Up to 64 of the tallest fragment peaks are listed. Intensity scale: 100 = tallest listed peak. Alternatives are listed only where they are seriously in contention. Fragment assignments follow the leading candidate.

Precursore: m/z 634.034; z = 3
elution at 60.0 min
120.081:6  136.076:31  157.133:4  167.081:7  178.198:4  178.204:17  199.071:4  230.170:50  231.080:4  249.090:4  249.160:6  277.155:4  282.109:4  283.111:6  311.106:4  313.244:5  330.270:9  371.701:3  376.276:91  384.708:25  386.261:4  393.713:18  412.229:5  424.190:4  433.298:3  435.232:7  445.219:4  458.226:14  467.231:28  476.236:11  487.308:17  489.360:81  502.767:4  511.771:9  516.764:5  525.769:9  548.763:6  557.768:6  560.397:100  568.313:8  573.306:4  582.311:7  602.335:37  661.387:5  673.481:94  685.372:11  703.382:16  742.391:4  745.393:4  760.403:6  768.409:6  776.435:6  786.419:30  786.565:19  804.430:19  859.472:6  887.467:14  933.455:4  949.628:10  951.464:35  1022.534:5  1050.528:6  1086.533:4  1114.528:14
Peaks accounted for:
376.276 y1
489.360 y2
560.397 y3
673.481 y4
786.565 y5
949.628 y6
487.308 b2
602.335 b3
703.382 b4
804.430 b5
951.464 b6
476.236 b6 2+
1114.528 b7
557.768 b7 2+
685.372 b4-H2O
786.419 b5-H2O
393.713 b5-H2O 2+
887.467 b6-CH4SO
933.455 b6-H2O
467.231 b6-H2O 2+
1050.528 b7-CH4SO
548.763 b7-H2O 2+
330.270 a1
776.435 a5
1086.533 a7
231.080 TM[Oxidation]-H2O internal
249.090 TM[Oxidation] internal
249.160 YL-CO internal
277.155 YL internal
283.111 M[Oxidation]Y-CO internal
311.106 M[Oxidation]Y internal
424.190 M[Oxidation]YL internal
136.076 Imm-Y
230.170 cleaved tag
Top candidate: K[TMT6plex]EDTTM[Oxidation]YLLALK[TMT6plex]
Confidence in the match: very high
Modified residues: a TMT 6/10/11-plex tag on K1, oxidation on M6 and a TMT 6/10/11-plex tag on K12
Explained intensity: 80%
Cleavages seen: 10 of 11
Protein's organism: Mus musculus
Neutral mass: 1899.080 Da
Order not fixed by the main ion series: K1-E2

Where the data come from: Material from Mus musculus was analysed. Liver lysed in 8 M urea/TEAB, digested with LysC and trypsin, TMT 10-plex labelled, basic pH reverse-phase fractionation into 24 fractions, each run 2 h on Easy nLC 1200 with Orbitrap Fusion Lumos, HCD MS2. Experimental condition: run type: fraction series; material: liver; genotype: Hlcs floxed; time: 24 h fasted; tmt mix: eGFP-injected control and iCre-injected Hlcs liver knockout; fraction: 7. Proteolysis: trypsin. Instrument: Orbitrap Fusion Lumos; fragmentation: HCD.